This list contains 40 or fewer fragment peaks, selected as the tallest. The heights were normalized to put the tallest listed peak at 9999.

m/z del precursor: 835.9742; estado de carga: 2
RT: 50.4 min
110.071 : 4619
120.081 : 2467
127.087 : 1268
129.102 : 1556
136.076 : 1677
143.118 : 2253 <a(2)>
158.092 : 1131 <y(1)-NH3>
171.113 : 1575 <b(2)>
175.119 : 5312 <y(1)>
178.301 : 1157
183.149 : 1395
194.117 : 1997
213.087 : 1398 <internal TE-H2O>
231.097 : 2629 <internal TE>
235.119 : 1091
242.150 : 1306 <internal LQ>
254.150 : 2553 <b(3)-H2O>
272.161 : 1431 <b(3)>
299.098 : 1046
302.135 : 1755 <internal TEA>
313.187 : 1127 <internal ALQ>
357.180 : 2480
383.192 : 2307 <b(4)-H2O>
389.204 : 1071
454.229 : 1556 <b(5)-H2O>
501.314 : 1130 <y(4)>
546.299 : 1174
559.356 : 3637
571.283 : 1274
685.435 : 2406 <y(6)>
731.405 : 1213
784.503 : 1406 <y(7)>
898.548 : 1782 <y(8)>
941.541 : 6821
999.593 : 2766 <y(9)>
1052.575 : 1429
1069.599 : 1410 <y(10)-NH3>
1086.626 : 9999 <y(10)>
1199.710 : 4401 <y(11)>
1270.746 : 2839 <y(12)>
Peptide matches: {"GLTEAISTNVALQVVR": 0.99}
Formula: C72H127N21O24; Error: -1.5 ppm; Share of listed intensity explained: 59%; Bonds covered: 11 of 15; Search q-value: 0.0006; Precursor neutral mass: 1669.934 Da; Specificity: one end was not made by the enzyme; Order taken from the database: G1-L2, A11-L12, Q13-V15

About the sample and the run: Source species: Scylla paramamosain. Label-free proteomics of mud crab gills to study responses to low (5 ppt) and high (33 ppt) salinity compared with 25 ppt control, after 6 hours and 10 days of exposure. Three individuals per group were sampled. Proteins were cut into peptides with trypsin. The fragmentation method was HCD, and the measurements were made on Orbitrap Fusion Lumos.